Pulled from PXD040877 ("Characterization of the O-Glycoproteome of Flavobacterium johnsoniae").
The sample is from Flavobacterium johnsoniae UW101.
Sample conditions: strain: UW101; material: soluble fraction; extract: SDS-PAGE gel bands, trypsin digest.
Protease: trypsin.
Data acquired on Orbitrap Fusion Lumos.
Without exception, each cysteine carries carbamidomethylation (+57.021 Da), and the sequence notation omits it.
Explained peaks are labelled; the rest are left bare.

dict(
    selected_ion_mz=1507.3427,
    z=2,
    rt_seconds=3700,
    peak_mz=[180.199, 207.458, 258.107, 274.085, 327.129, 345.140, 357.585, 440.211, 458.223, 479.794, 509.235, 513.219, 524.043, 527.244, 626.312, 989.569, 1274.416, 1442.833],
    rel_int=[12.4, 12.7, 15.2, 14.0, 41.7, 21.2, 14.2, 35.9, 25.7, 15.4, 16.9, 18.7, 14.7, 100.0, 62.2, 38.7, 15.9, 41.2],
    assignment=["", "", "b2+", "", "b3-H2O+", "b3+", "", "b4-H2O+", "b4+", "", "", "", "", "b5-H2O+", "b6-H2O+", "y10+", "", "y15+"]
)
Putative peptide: (+42.01)-NTSLSVLPIVGTFVTPSVAVGAGFGLINIK, low, 40%
Neutral mass: 3012.671 Da